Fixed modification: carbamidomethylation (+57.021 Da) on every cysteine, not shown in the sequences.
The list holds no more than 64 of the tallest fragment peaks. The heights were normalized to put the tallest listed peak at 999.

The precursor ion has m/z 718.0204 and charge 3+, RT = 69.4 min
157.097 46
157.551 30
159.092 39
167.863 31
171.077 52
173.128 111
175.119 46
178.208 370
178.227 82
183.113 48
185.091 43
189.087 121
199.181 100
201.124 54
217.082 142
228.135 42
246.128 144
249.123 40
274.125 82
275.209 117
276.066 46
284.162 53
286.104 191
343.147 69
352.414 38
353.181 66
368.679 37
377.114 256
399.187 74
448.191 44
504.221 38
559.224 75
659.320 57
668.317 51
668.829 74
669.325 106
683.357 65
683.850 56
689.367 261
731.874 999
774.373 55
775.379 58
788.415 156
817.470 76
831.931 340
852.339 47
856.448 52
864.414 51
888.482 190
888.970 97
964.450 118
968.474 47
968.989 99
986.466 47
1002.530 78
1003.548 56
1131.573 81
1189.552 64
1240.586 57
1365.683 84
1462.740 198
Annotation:
- 275.209: y2
- 689.367: y6
- 817.470: y7
- 1002.530: y9
- 1131.573: y10
- 1365.683: y12
- 683.357: y12²⁺
- 1462.740: y13
- 731.874: y13²⁺
- 788.415: y14²⁺
- 831.931: y15²⁺
- 968.474: y17²⁺
- 217.082: b2
- 377.114: b3
- 559.224: b5-H2O
- 189.087: a2
- 157.097: PS-CO internal
- 173.128: LS-CO internal
- 183.113: LS-H2O internal
- 185.091: PS internal
- 201.124: LS internal
- 246.128: CL-CO internal
- 274.125: CL internal
- 276.066: DC internal
Top candidate: TDCLSLPSFENAKPMGEKK
How sure: secure, 99%
Chemical formula: C92H150N24O31S2
Monoisotopic mass: 2151.0340 Da
Precursor mass error: +2.5 ppm
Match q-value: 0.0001
Order not fixed by the main ion series: T1-D2, S8-F9, N11-A12, P14-E17

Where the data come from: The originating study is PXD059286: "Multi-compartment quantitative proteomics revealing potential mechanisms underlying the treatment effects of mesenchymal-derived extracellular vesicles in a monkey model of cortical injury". Taxonomy: Macaca mulatta. Conditions of this sample: material: depleted plasma; health: cortical injury of primary motor cortex; time: 14 days after injury (before second infusion). The sample was digested using trypsin. Instrument: Orbitrap Fusion Lumos, HCD.